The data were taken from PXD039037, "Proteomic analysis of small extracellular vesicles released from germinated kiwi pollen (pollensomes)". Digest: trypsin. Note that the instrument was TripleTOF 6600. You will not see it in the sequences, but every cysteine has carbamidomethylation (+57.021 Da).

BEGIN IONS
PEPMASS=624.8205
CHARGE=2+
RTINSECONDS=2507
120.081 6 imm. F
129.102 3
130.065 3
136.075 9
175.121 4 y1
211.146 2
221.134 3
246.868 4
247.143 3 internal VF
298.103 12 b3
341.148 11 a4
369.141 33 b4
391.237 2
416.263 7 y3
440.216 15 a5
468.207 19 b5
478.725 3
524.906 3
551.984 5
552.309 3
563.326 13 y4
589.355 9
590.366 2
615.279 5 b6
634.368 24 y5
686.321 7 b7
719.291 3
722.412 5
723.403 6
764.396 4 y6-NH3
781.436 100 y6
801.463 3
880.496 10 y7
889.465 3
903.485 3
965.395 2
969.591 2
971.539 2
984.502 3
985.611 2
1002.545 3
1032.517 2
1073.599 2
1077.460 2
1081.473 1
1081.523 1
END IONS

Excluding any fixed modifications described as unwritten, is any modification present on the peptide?
Yes - cyclisation to pyroglutamate on the N-terminus.

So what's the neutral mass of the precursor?
By the relation M = (m/z − 1.00728) × 2, M is 1247.626 Da.

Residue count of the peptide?
Residues: 11.

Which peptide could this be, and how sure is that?
[Gln->pyro-Glu]-QADAVFAFQLR
Conf.: 0.99
Lower-ranked matches: n/a

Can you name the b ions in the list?
b3, b4, b5, b6 and b7.

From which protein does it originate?
sulfate adenylyltransferase (CEY00_Acc04563, A0A2R6RMK9), residues 254 to 264 (other genes whose proteins hold it: 1).

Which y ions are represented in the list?
y1, y3, y4, y5, y6 and y7.

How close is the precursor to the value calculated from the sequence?
The theoretical value, m/z 624.8222, yields a relative error of -2.7 ppm.